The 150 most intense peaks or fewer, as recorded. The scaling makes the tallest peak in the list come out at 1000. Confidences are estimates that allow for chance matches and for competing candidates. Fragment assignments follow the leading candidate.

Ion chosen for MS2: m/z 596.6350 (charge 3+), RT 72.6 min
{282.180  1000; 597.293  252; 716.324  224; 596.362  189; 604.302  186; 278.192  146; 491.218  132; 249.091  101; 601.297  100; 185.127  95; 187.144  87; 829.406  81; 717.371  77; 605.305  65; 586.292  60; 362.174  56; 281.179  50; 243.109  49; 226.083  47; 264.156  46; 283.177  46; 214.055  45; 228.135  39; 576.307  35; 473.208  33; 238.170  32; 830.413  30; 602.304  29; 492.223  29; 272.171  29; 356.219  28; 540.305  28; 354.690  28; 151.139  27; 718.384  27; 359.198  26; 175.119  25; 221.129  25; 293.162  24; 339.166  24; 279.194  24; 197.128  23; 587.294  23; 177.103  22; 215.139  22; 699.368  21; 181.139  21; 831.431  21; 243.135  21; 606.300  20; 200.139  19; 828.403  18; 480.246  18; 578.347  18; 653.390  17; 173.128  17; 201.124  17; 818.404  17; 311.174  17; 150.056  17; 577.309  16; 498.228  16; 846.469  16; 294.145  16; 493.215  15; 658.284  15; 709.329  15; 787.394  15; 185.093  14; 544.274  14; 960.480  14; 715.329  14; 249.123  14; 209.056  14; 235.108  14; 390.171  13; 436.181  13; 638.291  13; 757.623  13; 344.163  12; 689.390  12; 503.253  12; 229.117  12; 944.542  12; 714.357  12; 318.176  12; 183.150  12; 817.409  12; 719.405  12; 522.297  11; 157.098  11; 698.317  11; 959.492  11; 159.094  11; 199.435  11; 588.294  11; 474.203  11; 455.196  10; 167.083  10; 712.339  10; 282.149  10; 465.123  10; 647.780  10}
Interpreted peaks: y1 (185.127); y2 (282.180); y4 (544.274); y5 (601.297); y6 (716.324); y7 (829.406); b2 (249.091); b3 (362.174); b4 (491.218); b5 (604.302); b7 (831.431); b8 (959.492); y6-18 (698.317); b2-64 (185.093); b3-18 (344.163); b4-18 (473.208); b5-64 (540.305); b5-18 (586.292); b6-64 (653.390); b6-18 (699.368); a5 (576.307); internal-IN-28 (200.139); internal-LD-28 (201.124); internal-LE-28 (215.139); internal-IN (228.135); internal-LD (229.117); internal-NQ (243.109); internal-LE (243.135); internal-LEL (356.219); internal-M(ox)LE (390.171); internal-M(ox)LEL (503.253); b4+i (492.223); a5+i (577.309); b5-18+i (587.294); b5-18+2i (588.294); y5+i (602.304); b5+i (605.305); y7+i (830.413)
What it could be:
1. TM(ox)LELINQLDGFDPR(+10) | 99%
Mods: oxidation on M2 and a heavy SILAC label on R15
Chemical formula: C71[13C]6H124N16[15N]4O26S
Theoretical neutral mass: 1786.8799 Da
Share of listed intensity explained: 59%
Source protein: 26S proteasome regulatory subunit 7 (PSMC2, P35998)
Organism: Homo sapiens
Residues whose order the peaks leave open: T1-M2, I6-N7, F12-D13

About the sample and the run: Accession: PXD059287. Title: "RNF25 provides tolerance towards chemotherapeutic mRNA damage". organism=Homo sapiens. Experimental condition: strain: HAP1; material: cells; dose: 5 µM; time: 4 hours; extract: diGly (ubiquitin remnant) peptide enrichment. Peptides were produced with trypsin as the protease. The fragmentation method was HCD, and the measurements were made on Q Exactive Plus.